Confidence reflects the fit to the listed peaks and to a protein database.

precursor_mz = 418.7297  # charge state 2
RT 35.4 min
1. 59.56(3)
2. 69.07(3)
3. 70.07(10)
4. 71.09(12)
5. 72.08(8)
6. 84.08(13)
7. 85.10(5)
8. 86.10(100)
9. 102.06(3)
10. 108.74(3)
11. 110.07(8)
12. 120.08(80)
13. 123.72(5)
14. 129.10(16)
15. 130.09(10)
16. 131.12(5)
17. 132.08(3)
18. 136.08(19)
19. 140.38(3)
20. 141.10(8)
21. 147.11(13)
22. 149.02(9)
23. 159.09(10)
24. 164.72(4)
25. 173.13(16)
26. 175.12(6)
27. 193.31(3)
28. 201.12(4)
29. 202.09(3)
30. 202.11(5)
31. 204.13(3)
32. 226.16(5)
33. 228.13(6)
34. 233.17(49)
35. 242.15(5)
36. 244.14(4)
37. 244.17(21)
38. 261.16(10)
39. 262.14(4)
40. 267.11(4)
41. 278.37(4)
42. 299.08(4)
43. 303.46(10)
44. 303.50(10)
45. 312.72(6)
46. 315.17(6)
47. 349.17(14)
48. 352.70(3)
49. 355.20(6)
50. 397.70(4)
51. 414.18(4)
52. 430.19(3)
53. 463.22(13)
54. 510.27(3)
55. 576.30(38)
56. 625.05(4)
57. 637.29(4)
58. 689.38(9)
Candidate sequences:
1. FLLNSDK: firm
Modified residues: none
Molecular formula: C38H61N9O12
Calculated mass: 835.4440 Da
Error: +1.0 ppm
Matched intensity: 60%
Cleavages seen: 6 of 6
From protein: AP-1 complex subunit gamma (AP-1gamma, Q7KVR8)
Neutral mass: 835.445 Da
Order taken from the database: none
Peaks accounted for: 84.08 [immonium K-17] | 86.10 [immonium L/I] | 120.08 [immonium F] | 129.10 [y1-18] | 130.09 [y1-17] | 147.11 [y1] | 228.13 [internal LN] | 233.17 [a2] | 261.16 [b2] | 262.14 [y2] | 315.17 [internal LNS] | 349.17 [y3] | 430.19 [internal LNSD] | 463.22 [y4] | 576.30 [y5] | 689.38 [y6]

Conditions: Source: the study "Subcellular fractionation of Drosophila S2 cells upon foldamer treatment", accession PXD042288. The material is from Drosophila melanogaster. Conditions of this sample: material: cultured cells; medium: Schneider's Drosophila medium; time: 48 h. Protease for the digest: trypsin. For these measurements the instrument was Q Exactive HF and fragmentation was done by HCD.